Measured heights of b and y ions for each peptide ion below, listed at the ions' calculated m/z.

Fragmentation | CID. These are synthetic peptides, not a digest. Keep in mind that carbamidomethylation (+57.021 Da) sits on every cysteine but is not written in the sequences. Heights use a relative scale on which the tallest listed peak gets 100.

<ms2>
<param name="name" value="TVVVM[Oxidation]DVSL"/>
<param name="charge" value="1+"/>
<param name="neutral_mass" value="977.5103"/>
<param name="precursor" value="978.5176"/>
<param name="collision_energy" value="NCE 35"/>
<mz>300.192 399.260 433.229 546.296 580.265 661.323 679.333 760.391 778.401 847.423 877.470</mz>
<intensity>1 2 7 7 13 42 24 100 11 38 1</intensity>
<ion>"b3" "b4" "y4" "b5" "y5" "b6" "y6" "b7" "y7" "b8" "y8"</ion>
</ms2>

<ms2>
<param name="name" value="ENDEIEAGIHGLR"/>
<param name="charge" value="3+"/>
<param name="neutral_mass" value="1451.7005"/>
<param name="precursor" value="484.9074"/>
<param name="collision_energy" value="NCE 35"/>
<mz>173.116 175.119 241.645 244.093 288.203 298.187 326.698 345.224 359.120 362.217 426.738 482.283 483.280 547.801 583.260 595.367 601.246 605.315 652.389 662.336 723.426 730.289 852.469 858.348 971.432</mz>
<intensity>1 1 3 1 1 1 16 4 1 46 100 1 1 16 19 1 1 15 2 1 7 1 1 1 1</intensity>
<ion>"y3^2+" "y1" "y4^2+" "b2" "y2" "y5^2+" "y6^2+" "y3" "b3" "y7^2+" "y8^2+" "y4" "y9^2+" "y10^2+" "b11^2+" "y5" "b5" "y11^2+" "y6" "y12^2+" "y7" "b6" "y8" "b8" "b9"</ion>
</ms2>

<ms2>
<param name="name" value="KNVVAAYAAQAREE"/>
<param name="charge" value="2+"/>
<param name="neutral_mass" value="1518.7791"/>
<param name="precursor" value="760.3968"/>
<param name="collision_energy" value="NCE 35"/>
<mz>243.145 277.103 342.214 409.232 433.204 441.282 469.222 504.241 508.780 512.319 540.259 544.298 583.356 589.794 622.349 632.300 639.328 686.870 696.349 703.337 746.420 774.374 817.457 888.494 937.437 1008.474 1016.552 1079.512 1087.589 1178.580 1243.691 1277.648 1372.733 1391.691</mz>
<intensity>3 1 9 1 10 13 1 19 1 14 1 1 18 1 23 19 1 20 4 45 14 55 16 12 77 77 10 100 7 48 1 21 1 28</intensity>
<ion>"b2" "y2" "b3" "b8^2+" "y3" "b4" "y8^2+" "y4" "b10^2+" "b5" "y10^2+" "b11^2+" "b6" "y11^2+" "b12^2+" "y5" "y12^2+" "b13^2+" "y13^2+" "y6" "b7" "y7" "b8" "b9" "y8" "y9" "b10" "y10" "b11" "y11" "b12" "y12" "b13" "y13"</ion>
</ms2>

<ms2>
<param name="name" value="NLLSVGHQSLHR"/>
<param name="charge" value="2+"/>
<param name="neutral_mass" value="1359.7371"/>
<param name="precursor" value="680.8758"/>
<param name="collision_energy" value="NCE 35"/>
<mz>228.134 312.178 341.218 361.203 389.209 425.233 425.262 428.250 467.254 468.749 510.770 512.294 525.291 527.319 567.312 584.340 623.854 640.353 721.399 777.411 834.433 849.458 933.501 936.490 1020.533 1049.574 1133.617 1186.633</mz>
<intensity>11 12 22 2 5 4 4 7 8 2 30 25 3 2 79 8 25 44 13 34 100 16 34 10 75 13 23 24</intensity>
<ion>"b2" "y2" "b3" "b7^2+" "y6^2+" "b8^2+" "y3" "b4" "y8^2+" "b9^2+" "y9^2+" "y4" "b10^2+" "b5" "y10^2+" "b6" "y11^2+" "y5" "b7" "y6" "y7" "b8" "y8" "b9" "y9" "b10" "y10" "b11"</ion>
</ms2>

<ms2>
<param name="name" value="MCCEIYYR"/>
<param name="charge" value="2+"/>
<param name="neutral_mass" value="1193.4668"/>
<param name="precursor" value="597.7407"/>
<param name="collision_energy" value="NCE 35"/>
<mz>175.119 292.078 307.668 338.182 372.190 452.109 452.205 501.246 532.220 581.152 614.330 694.236 743.372 857.299 903.403 1020.362 1063.434</mz>
<intensity>2 22 1 14 1 11 11 45 46 15 19 15 26 6 100 5 15</intensity>
<ion>"y1" "b2" "y4^2+" "y2" "y5^2+" "b3" "y6^2+" "y3" "y7^2+" "b4" "y4" "b5" "y5" "b6" "y6" "b7" "y7"</ion>
</ms2>

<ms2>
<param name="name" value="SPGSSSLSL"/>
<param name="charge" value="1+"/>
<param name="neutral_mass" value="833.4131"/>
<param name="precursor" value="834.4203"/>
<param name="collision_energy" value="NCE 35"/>
<mz>242.114 329.146 332.218 416.178 419.250 503.210 506.282 593.314 616.294 650.336 703.326 747.388</mz>
<intensity>2 11 4 14 2 14 7 17 100 94 76 34</intensity>
<ion>"b3" "b4" "y3" "b5" "y4" "b6" "y5" "y6" "b7" "y7" "b8" "y8"</ion>
</ms2>